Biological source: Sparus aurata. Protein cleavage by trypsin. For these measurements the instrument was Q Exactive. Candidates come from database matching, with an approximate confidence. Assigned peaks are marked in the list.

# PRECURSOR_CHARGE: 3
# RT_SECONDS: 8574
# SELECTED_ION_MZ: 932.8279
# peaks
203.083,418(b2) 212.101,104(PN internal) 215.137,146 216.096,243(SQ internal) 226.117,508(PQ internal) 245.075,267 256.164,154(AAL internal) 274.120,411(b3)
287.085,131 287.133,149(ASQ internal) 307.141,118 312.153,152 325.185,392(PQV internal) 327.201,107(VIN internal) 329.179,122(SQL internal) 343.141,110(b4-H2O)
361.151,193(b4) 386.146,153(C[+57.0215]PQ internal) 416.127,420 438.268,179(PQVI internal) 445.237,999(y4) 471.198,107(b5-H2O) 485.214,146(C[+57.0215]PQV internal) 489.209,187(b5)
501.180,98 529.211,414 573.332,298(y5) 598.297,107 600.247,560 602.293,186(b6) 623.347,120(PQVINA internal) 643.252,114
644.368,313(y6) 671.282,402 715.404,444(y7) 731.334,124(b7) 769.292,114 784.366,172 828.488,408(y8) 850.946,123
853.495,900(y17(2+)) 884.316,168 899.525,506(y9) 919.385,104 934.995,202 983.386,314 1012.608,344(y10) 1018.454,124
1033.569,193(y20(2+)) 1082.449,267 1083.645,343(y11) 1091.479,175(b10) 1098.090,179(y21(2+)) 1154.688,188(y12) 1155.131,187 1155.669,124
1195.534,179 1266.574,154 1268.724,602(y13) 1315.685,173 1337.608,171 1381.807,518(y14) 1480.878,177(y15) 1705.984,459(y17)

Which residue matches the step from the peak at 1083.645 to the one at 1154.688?
A gap of 71.043 fits alanine (A), residue mass 71.037.

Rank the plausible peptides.
* MAASQLESLC[+57.0215]PQVINAALALAAKPNSK: 0.99

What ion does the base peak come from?
The ion y4 gives the peak at m/z 445.237; it corresponds to the last 4 residues (PNSK), charge 1+.